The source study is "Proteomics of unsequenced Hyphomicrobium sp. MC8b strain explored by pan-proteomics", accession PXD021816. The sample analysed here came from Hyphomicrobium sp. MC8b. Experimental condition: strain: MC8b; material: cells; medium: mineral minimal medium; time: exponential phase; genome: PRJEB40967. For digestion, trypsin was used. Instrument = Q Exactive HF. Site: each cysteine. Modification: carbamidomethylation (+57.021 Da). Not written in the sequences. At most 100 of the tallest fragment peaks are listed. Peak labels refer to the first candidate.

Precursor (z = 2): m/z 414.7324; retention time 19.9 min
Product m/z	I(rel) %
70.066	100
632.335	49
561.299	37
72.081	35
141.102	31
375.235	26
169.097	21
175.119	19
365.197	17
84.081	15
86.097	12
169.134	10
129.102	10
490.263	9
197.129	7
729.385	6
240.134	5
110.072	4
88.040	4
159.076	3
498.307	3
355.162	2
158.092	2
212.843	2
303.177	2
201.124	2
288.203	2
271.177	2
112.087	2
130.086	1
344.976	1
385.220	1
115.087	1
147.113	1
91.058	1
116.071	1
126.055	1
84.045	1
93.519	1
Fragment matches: 175.119 -> y1+ +R, 288.203 -> y2+ +I, 375.235 -> y3+ +S, 490.263 -> y4+ +D, 561.299 -> y5+ +A, 632.335 -> y6+ +A, 729.385 -> y7+ +P, 365.197 -> y7++, 197.129 -> b2+ +VP, 158.092 -> y1-NH3+, 271.177 -> y2-NH3+, 169.134 -> a2+, 141.102 -> int. PA-CO, 169.097 -> int. PA, 201.124 -> int. SI, 240.134 -> int. PAA, 355.162 -> int. PAAD, 70.066 -> imm. P, 72.081 -> imm. V, 86.097 -> imm. L/I, 88.040 -> imm. D, 112.087 -> imm. R-NH3
Match: VPAADSIR, 0.99
Molecular formula: C35H61N11O12 | Bond coverage: 7 of 7 | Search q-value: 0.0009 | Measured neutral mass: 827.450 Da | Stretches of unproven order: none